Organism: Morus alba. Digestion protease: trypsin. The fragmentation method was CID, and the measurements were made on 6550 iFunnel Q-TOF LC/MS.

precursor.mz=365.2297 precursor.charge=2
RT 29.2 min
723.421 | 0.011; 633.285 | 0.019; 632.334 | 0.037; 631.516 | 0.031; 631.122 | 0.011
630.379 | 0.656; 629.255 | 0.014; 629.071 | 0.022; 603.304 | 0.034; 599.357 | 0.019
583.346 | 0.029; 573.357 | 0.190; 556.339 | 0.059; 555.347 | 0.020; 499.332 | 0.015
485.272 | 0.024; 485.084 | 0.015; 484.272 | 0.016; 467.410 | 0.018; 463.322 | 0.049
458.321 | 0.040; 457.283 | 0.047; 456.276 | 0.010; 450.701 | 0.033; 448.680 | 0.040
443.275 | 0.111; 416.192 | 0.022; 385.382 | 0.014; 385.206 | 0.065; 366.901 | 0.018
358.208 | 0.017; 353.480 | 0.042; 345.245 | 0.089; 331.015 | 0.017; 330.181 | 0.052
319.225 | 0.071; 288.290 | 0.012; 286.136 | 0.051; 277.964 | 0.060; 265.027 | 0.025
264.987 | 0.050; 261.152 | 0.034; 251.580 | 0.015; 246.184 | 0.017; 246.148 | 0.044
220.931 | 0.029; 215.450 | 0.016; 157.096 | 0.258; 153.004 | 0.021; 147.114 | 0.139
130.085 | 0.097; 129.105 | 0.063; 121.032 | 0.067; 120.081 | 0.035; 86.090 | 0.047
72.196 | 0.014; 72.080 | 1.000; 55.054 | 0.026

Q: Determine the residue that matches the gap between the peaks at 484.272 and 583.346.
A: gap=99.074; residue=valine (V); residue mass=99.068

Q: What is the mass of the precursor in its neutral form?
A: The value is 728.445 Da, the product of (m/z − 1.00728) and 2.

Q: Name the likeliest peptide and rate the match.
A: VGDLVVK
Assignment confidence: 95%

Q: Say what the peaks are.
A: 147.114 (y1) | 246.184 (y2) | 345.245 (y3) | 573.357 (y5) | 630.379 (y6) | 157.096 (b2) | 385.206 (b4) | 484.272 (b5) | 583.346 (b6) | 130.085 (y1-NH3) | 555.347 (y5-H2O) | 556.339 (y5-NH3) | 456.276 (a5) | 286.136 (internal GDL) | 72.080 (Imm-V)

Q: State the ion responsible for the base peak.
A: What appears at m/z 72.080 is Imm-V, namely the immonium ion of valine.